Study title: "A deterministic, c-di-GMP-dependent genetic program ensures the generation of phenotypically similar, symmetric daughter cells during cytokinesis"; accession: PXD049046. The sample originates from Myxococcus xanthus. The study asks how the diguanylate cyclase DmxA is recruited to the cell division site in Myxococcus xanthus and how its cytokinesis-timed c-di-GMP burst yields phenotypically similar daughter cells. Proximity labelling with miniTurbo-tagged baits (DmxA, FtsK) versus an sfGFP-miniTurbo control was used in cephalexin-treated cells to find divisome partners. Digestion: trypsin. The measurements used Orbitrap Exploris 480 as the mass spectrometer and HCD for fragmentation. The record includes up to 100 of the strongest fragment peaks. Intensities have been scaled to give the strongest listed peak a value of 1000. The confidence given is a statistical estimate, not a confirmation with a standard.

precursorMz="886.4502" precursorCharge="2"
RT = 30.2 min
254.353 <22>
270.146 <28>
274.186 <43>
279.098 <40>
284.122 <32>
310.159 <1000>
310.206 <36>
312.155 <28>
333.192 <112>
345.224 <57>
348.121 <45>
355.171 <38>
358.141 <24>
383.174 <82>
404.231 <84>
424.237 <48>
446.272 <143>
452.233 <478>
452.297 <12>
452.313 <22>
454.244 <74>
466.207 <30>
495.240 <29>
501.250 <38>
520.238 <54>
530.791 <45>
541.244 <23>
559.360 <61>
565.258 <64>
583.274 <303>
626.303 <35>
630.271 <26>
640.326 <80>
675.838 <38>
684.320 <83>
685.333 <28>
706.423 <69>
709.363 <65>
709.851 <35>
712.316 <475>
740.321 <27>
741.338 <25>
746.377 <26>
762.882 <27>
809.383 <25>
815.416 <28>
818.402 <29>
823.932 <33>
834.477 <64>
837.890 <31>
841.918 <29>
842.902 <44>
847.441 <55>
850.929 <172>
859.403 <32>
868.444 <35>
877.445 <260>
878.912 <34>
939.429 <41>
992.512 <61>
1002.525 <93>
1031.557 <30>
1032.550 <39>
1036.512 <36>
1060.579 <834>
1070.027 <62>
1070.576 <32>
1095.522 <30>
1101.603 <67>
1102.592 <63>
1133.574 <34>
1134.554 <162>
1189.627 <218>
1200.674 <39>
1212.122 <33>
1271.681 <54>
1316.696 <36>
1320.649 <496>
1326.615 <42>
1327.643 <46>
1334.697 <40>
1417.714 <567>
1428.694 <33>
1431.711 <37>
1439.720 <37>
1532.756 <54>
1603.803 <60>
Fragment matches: 274.186 = y2 +VR | 345.224 = y3 +A | 446.272 = y4 +T | 559.360 = y5 +I | 706.423 = y6 +F | 834.477 = y7 +Q | 1060.579 = y9 +PE | 530.791 = y9²⁺ | 1189.627 = y10 +E | 1320.649 = y11 +M | 1417.714 = y12 +P | 709.363 = y12²⁺ | 452.233 = b2 +K[Biotin]P | 583.274 = b3 +M | 712.316 = b4 +E | 809.383 = b5 +P | 1326.615 = b9 | 565.258 = b3-H2O | 741.338 = b11-NH3²⁺ | 424.237 = a2 | 684.320 = a4 | 877.445 = prec-H2O²⁺ | 358.141 = internal PME
Rank 1: K[Biotin]PMEPEQFITAVR, probability 90%
Modifications: biotinylation on K1 | Elemental formula: C79H126N20O22S2 | Calculated mass: 1770.8797 Da | Error: +3.5 ppm | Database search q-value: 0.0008 | Protein: DigR (digR, Q1A7N5) | Precursor neutral mass: 1770.886 Da | Order not fixed by the main ion series: V12-R13